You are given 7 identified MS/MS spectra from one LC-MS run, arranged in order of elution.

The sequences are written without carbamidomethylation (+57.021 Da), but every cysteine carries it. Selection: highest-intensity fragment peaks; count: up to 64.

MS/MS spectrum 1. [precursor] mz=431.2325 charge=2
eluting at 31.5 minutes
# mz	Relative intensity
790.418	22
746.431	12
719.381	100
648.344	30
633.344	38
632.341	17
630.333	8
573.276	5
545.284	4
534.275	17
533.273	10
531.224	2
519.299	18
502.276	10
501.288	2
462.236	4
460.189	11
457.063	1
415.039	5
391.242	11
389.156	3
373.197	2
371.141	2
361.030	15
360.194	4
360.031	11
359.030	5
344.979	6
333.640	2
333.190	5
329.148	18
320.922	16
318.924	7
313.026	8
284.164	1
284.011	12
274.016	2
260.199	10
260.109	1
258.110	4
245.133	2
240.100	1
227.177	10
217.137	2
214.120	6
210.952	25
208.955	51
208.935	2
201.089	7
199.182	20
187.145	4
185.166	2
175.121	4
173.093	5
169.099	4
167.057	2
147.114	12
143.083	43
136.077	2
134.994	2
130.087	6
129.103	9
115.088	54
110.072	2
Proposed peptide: AAAEQMLK
Match confidence: near certain
Modifications: none; Chemical formula: C36H64N10O12S; Bonds covered: 7 of 7
Identified fragments: a2 115.09, y1-H2O 129.10, y1-NH3 130.09, b2 143.08, y1 147.11, internal AE-CO 173.09, internal AE 201.09, b3 214.12, internal ML-CO 217.14, internal EQ-H2O 240.10, internal ML 245.13, internal EQ 258.11, internal QM 260.11, y2 260.20, internal AEQ 329.15, y6^2+ 360.19, y3 391.24, internal AEQM 460.19, y4-H2O 501.29, y4-NH3 502.28, y4 519.30, y5-H2O 630.33, y5 648.34, y6 719.38, y7 790.42

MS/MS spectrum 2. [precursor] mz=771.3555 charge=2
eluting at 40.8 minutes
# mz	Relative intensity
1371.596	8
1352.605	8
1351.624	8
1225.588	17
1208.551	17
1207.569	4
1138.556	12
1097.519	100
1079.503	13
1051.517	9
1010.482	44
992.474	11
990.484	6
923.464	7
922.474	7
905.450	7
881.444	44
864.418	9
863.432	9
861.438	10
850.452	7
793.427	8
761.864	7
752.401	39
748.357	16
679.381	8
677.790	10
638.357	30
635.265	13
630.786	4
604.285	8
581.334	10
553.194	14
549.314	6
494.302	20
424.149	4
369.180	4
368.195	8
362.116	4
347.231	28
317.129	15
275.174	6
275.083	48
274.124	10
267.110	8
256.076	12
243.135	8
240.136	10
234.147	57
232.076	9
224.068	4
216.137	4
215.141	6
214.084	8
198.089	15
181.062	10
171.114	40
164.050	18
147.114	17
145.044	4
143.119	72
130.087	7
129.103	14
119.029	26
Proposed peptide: (carb)-ICQSEENGSFLSK
Match confidence: near certain
Modifications: carbamylation on the N-terminus; Chemical formula: C63H100N18O25S; Bonds covered: 11 of 12
Identified fragments: a1 129.10, y1-NH3 130.09, y1 147.11, y2-H2O 216.14, y2 234.15, b2 317.13, y3 347.23, y7-NH3^2+ 368.20, y4 494.30, y5 581.33, y11-H2O^2+ 604.29, y6 638.36, y7 752.40, y8-H2O 863.43, y8-NH3 864.42, y8 881.44, y9-H2O 992.47, y9 1010.48, y10-H2O 1079.50, y10 1097.52, y11-H2O 1207.57, y11-NH3 1208.55, y11 1225.59

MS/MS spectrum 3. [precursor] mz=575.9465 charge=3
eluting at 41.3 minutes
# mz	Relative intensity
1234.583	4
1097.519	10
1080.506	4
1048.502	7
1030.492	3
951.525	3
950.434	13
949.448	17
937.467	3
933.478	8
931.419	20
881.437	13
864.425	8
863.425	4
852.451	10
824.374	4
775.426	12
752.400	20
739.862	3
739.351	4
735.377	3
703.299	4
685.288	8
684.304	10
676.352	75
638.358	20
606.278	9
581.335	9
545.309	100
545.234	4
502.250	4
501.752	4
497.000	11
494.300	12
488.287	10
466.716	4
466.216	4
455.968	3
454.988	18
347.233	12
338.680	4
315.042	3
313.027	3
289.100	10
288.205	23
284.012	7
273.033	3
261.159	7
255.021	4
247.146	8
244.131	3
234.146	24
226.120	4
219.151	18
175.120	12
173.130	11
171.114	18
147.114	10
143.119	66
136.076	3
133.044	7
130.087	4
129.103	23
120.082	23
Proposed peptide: (ac)-KGICQSEENGSFLSK
Match confidence: near certain
Modifications: acetylation on the N-terminus; Chemical formula: C72H116N20O27S; Bonds covered: 10 of 14
Identified fragments: imm F 120.08, y1-H2O 129.10, y1-NH3 130.09, imm C(cam) 133.04, a1 143.12, y1 147.11, b1 171.11, y2 234.15, y3 347.23, y4 494.30, y5 581.34, y6 638.36, y12-H2O^2+ 684.30, y7-NH3 735.38, y7 752.40, y8-H2O 863.43, y8-NH3 864.43, y8 881.44, y10 1097.52

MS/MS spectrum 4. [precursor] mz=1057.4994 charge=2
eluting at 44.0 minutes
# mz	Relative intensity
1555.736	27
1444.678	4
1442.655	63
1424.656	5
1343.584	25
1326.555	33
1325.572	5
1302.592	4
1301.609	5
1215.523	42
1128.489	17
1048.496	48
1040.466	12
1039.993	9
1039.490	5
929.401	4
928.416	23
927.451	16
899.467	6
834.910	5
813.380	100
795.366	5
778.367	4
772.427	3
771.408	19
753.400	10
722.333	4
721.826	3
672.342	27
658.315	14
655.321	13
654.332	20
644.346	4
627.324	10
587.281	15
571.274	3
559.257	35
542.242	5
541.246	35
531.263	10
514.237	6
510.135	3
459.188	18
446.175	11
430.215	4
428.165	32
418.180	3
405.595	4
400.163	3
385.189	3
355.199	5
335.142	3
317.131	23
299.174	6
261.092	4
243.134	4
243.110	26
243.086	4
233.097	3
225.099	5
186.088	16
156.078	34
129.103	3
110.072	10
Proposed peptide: EMGQLIVQSAEDPEKSESH
Match confidence: near certain
Modifications: none; Chemical formula: C87H140N24O35S; Bonds covered: 13 of 18
Identified fragments: imm H 110.07, y1 156.08, internal GQ 186.09, y2-H2O 225.10, a2 233.10, b2-H2O 243.09, y2 243.11, b2 261.09, internal GQL 299.17, internal MGQ 317.13, internal PEK 355.20, a4 418.18, b4-H2O 428.17, internal MGQL 430.22, b4 446.18, y4 459.19, a5 531.26, b5-H2O 541.25, b5 559.26, internal PEKSE 571.27, y5 587.28, a6 644.35, b6-H2O 654.33, b6-NH3 655.32, b6 672.34, y13^2+ 721.83, y13^2+ iso1 722.33, b7-H2O 753.40, b7 771.41, y14^2+ 778.37, y7-H2O 795.37, y7 813.38, y15^2+ 834.91, b8 899.47, y17^2+ 927.45, y8 928.42, p-H2O^2+ 1048.50, y10 1128.49, y11 1215.52, b12 1301.61, y12-H2O 1325.57, y12-NH3 1326.56, y12 1343.58, y13-H2O 1424.66, y13 1442.66, y14 1555.74

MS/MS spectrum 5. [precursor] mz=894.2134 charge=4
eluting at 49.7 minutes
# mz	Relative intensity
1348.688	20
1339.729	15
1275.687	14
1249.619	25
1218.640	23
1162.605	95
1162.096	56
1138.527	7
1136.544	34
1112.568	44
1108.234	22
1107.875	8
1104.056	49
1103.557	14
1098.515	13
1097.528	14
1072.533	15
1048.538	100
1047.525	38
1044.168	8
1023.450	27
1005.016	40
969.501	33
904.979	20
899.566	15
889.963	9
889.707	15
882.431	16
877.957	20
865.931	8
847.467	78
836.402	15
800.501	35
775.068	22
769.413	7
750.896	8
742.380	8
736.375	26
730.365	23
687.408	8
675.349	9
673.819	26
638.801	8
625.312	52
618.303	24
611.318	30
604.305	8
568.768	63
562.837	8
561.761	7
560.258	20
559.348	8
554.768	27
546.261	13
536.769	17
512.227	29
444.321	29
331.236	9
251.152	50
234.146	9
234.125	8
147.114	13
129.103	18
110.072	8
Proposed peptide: GKLHKEM(ox)GQLIVQSAEDPEKSESHVIQDIALK
Match confidence: very likely
Modifications: oxidation on M7; Chemical formula: C154H257N43O52S; Bonds covered: 16 of 31
Identified fragments: imm H 110.07, y1-H2O 129.10, y1 147.11, internal LH 251.15, y3 331.24, y4 444.32, y5 559.35, y6 687.41, y21^3+ 775.07, y7 800.50, y15^2+ 847.47, p-NH3^4+ 889.96, y8 899.57, y16^2+ 904.98, y17^2+ 969.50, y18^2+ 1005.02, y19^2+ 1048.54, y20-H2O^2+ 1103.56, y20-NH3^2+ 1104.06, y20^2+ 1112.57, y21^2+ 1162.10, y21^2+ iso1 1162.61, y22^2+ 1218.64, y12 1339.73

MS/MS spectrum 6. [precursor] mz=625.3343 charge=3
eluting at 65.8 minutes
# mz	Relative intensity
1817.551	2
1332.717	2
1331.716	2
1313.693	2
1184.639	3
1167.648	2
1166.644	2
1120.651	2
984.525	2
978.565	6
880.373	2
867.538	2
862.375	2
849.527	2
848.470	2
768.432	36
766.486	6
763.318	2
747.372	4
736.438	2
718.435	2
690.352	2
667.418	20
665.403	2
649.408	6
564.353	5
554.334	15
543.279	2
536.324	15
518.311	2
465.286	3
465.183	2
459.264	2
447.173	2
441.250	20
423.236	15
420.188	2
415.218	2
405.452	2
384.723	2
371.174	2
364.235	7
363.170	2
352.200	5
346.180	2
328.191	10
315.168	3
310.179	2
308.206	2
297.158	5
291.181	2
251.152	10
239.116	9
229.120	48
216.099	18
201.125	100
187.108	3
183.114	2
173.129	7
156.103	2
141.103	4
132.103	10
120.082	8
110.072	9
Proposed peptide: DIVSQFGMETVILHTAL
Match confidence: near certain
Modifications: none; Chemical formula: C84H136N20O26S; Bonds covered: 12 of 16
Identified fragments: imm H 110.07, imm F 120.08, y1 132.10, internal VS 187.11, a2 201.13, internal SQ 216.10, b2 229.12, internal HT 239.12, internal LH 251.15, internal VSQ-H2O 297.16, b3-H2O 310.18, internal VSQ 315.17, b3 328.19, internal LHT 352.20, internal SQF 363.17, internal ILH 364.24, b4 415.22, internal SQFG 420.19, y4-H2O 423.24, y4 441.25, internal FGME 465.18, internal ILHT 465.29, y5-H2O 536.32, b5 543.28, y5 554.33, y6-H2O 649.41, y6 667.42, b6 690.35, b7 747.37, y7 766.49, y8-H2O 849.53, y8 867.54, y9-H2O 978.57, y11-H2O 1166.64, y11-H2O iso1 1167.65, y11 1184.64, y12-H2O 1313.69, y12 1331.72, y12 iso1 1332.72

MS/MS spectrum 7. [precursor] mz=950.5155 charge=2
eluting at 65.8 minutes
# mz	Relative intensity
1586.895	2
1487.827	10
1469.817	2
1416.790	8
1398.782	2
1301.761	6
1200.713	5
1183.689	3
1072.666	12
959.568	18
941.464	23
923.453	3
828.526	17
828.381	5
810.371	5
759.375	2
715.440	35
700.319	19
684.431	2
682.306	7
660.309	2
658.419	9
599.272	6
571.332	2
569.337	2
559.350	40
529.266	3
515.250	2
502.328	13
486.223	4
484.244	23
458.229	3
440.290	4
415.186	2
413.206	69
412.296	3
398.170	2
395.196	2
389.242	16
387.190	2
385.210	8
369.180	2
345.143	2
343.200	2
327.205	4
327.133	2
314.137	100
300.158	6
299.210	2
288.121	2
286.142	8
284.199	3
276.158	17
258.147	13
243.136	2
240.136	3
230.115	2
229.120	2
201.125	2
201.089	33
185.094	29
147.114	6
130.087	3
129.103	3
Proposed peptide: (ac)-AAEVADTQLMLGVGLIEK
Match confidence: near certain
Modifications: acetylation on the N-terminus; Chemical formula: C83H142N20O28S; Bonds covered: 16 of 17
Identified fragments: y1-H2O 129.10, y1-NH3 130.09, y1 147.11, b2 185.09, internal AE 201.09, internal EV-CO 201.13, internal EV 229.12, internal TQ 230.12, internal IE 243.14, y2-H2O 258.15, y2 276.16, internal GLI 284.20, a3 286.14, internal ADT 288.12, internal AEV 300.16, b3 314.14, internal DTQ-H2O 327.13, internal LGVG 327.21, internal TQL 343.20, internal DTQ 345.14, a4 385.21, internal VADT 387.19, y3 389.24, b4-H2O 395.20, b4 413.21, internal EVAD 415.19, internal DTQL 458.23, b5 484.24, y4 502.33, y5 559.35, b6 599.27, y6 658.42, b7-H2O 682.31, b7 700.32, y7 715.44, b8-H2O 810.37, b8 828.38, y8 828.53, b9-H2O 923.45, b9 941.46, y9 959.57, y11-NH3 1183.69, y11 1200.71, y12 1301.76, y13-H2O 1398.78, y13 1416.79, y14-H2O 1469.82, y14 1487.83, y15 1586.90

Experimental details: The origin of the sample is Homo sapiens. Fragmentation type: HCD.